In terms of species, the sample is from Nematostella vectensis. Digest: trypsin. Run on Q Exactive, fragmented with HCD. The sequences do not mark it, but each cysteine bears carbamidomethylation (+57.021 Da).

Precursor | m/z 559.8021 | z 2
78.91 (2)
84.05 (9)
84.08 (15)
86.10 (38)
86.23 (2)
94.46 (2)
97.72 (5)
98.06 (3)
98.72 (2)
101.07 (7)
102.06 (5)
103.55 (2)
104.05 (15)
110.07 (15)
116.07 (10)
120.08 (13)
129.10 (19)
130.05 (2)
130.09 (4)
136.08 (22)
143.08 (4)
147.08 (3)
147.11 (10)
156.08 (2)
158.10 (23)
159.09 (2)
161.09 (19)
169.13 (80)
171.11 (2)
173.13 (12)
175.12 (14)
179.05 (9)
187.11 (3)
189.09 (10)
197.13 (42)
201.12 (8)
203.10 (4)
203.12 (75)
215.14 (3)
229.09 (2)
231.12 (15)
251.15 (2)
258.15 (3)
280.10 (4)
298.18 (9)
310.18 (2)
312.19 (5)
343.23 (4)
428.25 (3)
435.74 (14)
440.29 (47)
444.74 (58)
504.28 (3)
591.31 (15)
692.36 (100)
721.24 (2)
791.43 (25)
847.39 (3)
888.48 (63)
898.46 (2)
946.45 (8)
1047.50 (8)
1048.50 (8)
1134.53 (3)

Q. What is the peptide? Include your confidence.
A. MVPVTSETVR [99%]

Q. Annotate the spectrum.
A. Imm-E-H2O (84.05); Imm-E (102.06); Imm-M (104.05); TS-CO internal (161.09); VP-CO internal (169.13); VT-CO internal (173.13); y1 (175.12); TS internal (189.09); VP internal (197.13); VT internal (201.12); a2 (203.12); b2 (231.12); PVT internal (298.18); y8-H2O(2+) (435.74); y8(2+) (444.74); y4 (504.28); y5 (591.31); y6 (692.36); y7 (791.43); y8 (888.48)

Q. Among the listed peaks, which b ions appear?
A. b2.

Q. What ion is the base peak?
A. It is y6 at m/z 692.36: the last 6 residues (TSETVR), charge 1+.

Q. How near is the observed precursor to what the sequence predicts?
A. Theoretical m/z = 559.7973, thus error = +8.5 ppm.